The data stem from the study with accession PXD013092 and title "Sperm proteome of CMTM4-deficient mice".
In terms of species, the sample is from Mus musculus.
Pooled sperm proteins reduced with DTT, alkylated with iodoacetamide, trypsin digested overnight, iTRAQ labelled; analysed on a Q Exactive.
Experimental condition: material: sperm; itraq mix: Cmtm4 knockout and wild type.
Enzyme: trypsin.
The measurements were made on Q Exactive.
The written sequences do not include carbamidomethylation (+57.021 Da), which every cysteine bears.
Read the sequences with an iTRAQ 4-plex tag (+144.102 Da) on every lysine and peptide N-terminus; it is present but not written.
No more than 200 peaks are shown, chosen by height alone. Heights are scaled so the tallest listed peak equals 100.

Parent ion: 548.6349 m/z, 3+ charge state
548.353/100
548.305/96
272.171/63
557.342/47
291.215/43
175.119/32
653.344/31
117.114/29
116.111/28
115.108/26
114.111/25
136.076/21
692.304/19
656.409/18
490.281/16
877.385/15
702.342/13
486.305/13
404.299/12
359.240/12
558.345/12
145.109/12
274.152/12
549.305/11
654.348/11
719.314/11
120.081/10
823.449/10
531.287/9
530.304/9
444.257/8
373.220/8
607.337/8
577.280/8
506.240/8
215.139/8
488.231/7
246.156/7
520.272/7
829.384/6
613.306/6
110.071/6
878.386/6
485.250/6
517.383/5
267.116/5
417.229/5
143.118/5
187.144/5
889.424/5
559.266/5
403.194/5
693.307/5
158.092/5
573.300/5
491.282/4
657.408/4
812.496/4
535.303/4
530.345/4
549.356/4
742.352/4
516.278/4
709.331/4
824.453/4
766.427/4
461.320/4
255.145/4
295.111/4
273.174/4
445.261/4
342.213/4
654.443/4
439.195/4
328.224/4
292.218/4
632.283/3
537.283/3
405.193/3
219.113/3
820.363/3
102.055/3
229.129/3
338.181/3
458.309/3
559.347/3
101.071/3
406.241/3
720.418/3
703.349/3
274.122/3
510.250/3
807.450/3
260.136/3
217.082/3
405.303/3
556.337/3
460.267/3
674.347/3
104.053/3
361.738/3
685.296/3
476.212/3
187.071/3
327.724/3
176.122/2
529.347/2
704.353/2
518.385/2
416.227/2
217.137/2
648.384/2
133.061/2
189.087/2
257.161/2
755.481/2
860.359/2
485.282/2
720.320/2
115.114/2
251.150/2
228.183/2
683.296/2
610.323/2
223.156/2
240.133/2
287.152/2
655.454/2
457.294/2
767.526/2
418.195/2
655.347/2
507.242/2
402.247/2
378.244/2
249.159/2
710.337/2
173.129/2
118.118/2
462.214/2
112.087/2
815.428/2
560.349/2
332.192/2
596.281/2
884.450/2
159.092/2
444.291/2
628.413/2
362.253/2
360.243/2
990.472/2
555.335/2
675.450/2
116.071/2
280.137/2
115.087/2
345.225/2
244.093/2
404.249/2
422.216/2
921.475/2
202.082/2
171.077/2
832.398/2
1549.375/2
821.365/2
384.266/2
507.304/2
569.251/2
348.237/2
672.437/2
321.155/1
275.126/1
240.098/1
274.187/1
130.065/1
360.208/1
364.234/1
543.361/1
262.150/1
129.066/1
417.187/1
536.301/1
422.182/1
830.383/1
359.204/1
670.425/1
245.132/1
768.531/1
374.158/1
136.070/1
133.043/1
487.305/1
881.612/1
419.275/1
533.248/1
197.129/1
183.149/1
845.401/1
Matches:
1. EVIAVVGISNMDPR (99%)
Modified residues: only the fixed ones
Monoisotopic mass: 1642.8834 Da
Error: -0.3 ppm
Cleavages seen: 11 of 13
From protein: Inactive serine protease 54 (Prss54, Q7M756)
Species: Mus musculus
Peak annotations: 102.06 = Imm-E, 104.05 = Imm-M, 112.09 = Imm-R-17, 114.11 = reporter, 115.11 = reporter, 115.11 = reporter, 116.11 = reporter, 117.11 = reporter, 118.12 = reporter isotope, 145.11 = intact tag, 158.09 = y1-17, 175.12 = y1, 176.12 = y1 isotope, 246.16 = a1, 255.15 = y2-17, 272.17 = y2, 273.17 = y2 isotope, 274.15 = b1, 345.23 = a2, 373.22 = b2, 458.31 = a3, 486.31 = b3, 487.31 = b3 isotope, 529.35 = a4, 557.34 = b4, 558.35 = b4 isotope, 559.35 = b4 2nd isotope, 560.35 = b4 3rd isotope, 628.41 = a5, 632.28 = y5, 656.41 = b5, 657.41 = b5 isotope, 719.31 = y6, 720.32 = y6 isotope, 755.48 = b6, 812.50 = b7, 832.40 = y7, 889.42 = y8